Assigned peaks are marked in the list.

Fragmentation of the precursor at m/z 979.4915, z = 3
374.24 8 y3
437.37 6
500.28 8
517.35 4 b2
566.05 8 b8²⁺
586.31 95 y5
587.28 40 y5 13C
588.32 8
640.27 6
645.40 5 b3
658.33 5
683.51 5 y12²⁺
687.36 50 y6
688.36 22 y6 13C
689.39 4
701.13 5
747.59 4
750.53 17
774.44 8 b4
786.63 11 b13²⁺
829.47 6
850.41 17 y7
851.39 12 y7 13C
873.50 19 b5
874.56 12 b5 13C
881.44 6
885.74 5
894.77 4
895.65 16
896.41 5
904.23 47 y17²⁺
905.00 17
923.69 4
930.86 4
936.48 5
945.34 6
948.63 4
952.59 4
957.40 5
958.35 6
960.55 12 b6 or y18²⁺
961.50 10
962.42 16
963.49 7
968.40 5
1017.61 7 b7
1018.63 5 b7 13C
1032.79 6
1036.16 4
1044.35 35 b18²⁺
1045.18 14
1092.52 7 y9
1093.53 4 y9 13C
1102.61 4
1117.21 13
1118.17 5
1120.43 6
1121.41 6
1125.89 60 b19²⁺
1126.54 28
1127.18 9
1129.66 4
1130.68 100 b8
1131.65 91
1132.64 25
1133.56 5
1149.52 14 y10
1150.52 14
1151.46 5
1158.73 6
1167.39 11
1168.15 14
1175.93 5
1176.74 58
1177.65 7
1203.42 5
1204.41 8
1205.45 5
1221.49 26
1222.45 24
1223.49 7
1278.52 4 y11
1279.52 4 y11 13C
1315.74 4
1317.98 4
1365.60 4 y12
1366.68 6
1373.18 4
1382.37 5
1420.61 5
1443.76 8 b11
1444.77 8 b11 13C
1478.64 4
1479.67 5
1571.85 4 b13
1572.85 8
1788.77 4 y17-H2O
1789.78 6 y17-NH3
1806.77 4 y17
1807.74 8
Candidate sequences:
1. (tmtpro)-VIQEVSGLPSEGASEGNQYTPDAQR - 99%
Modified residues: a TMTpro tag on the N-terminus
Chemical formula: C118[13C]7H199N33[15N]2O46
Mass error: +1.5 ppm
Cleavages seen: 15 of 24
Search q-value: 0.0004
Neutral mass: 2935.453 Da

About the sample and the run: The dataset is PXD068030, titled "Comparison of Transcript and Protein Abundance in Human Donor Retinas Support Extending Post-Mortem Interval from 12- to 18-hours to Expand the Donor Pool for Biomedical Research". The biological source of the sample is Homo sapiens. Recorded for this sample: material: retina (macular punch inferior to fovea); mixed in multiplex: post-mortem interval 12 h and 18 h, 7 donors; fraction: high pH fraction 20% acetonitrile. The digestion used trypsin. Fragmentation by CID; spectra measured on Orbitrap Eclipse. Fragment masses are of low resolution, good to about 0.5 m/z.